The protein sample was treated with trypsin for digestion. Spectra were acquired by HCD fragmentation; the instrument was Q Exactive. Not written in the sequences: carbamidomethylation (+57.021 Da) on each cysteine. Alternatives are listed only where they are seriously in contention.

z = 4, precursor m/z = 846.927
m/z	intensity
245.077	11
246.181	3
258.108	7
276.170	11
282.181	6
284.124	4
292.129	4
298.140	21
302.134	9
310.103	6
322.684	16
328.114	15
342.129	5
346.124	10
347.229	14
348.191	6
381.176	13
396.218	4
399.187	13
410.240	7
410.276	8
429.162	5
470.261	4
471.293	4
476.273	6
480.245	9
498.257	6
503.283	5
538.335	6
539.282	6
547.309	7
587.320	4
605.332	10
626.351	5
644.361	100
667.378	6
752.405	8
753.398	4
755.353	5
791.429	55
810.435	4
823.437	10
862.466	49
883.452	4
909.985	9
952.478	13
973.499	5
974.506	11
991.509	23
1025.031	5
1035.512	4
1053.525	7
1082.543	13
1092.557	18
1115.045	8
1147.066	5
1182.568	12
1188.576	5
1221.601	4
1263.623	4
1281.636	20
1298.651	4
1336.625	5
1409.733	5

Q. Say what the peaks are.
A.
  245.077 internal DE
  246.181 y2
  258.108 internal QE
  276.170 internal FK
  282.181 internal PLA
  284.124 internal AET-H2O
  298.140 internal PAE
  302.134 internal AET
  322.684 y6++
  328.114 internal ETD-H2O
  346.124 internal ETD
  347.229 y3
  348.191 b3
  396.218 y7++
  399.187 internal PAET
  410.240 internal PLAQ
  410.276 internal KPLA
  476.273 y4
  498.257 internal PAETV
  539.282 internal PLAQE
  547.309 y5
  587.320 b5-H2O
  605.332 b5
  626.351 y6-H2O
  644.361 y6
  752.405 b6
  791.429 y7
  810.435 b14++
  823.437 b7
  862.466 y8
  909.985 b16++
  952.478 b8
  973.499 y9-H2O
  974.506 b17++
  991.509 y9
  1025.031 b18++
  1035.512 b9-H2O
  1053.525 b9
  1082.543 b19++
  1092.557 y10
  1147.066 b20++
  1182.568 b10
  1188.576 b21-H2O++
  1221.601 y11
  1263.623 b11-H2O
  1281.636 b11
  1336.625 y12
  1409.733 b12

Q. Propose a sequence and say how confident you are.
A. SLFKEFAETEVKPLAQETDETEAFPAETVK - firm, 99%

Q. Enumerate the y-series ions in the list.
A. y2, y3, y4, y5, y6, y7, y8, y9, y10, y11 and y12.

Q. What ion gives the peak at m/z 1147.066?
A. Identity of m/z 1147.066: b20++ - the first 20 residues (SLFKEFAETEVKPLAQETDE), charge 2+.

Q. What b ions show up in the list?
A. b3, b5, b6, b7, b8, b9, b10, b11, b12, b14, b16, b17, b18, b19 and b20.

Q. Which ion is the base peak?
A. m/z 644.361 is due to y6, that is, the last 6 residues (PAETVK), charge 1+.